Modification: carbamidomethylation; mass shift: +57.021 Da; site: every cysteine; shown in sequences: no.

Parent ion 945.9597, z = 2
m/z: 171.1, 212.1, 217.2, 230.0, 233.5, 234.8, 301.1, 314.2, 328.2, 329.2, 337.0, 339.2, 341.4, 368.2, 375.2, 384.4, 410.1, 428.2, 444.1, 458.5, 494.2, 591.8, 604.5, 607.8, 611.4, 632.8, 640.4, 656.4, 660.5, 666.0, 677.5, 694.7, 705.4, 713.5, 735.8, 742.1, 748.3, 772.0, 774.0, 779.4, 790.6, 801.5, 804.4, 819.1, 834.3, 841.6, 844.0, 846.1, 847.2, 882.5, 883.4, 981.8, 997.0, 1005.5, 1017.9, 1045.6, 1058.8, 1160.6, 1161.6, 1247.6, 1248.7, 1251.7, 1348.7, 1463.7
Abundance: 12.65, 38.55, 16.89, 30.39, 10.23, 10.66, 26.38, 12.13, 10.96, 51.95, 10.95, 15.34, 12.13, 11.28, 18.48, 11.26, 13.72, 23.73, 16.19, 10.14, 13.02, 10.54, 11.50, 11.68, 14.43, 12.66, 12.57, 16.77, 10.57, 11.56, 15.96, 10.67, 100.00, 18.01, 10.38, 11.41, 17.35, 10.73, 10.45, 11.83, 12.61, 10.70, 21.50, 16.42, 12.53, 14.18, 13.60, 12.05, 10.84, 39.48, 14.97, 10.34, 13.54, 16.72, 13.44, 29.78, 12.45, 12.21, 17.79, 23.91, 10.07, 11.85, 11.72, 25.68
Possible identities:
- ASAVVDTSDVPVEVM[+15.9949]AER: 90%
Mods: oxidation on M15
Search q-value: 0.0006
Species: Methylorubrum extorquens
Labelled peaks:
ion	m/z
y3	375.2
y9	1045.6
y10	1160.6
y11	1247.6
y12	1348.7
y13	1463.7
b3	230.0
b4	329.2
b5	428.2
b3-H2O	212.1
b8-H2O	713.5
a4	301.1
y11 13C	1248.7

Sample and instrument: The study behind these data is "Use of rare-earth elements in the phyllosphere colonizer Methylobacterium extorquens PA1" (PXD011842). The sample comes from Methylorubrum extorquens PA1. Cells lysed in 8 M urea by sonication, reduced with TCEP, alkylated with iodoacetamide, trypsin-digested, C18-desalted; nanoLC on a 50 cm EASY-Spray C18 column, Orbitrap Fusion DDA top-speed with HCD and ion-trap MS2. Conditions of this sample: strain: PA1; material: bacterial cells; setting: in planta (Arabidopsis thaliana phyllosphere). The digestion used trypsin. Precursors were fragmented using HCD; instrument: Orbitrap Fusion. Low-resolution MS/MS; allow 0.5 m/z on fragment masses.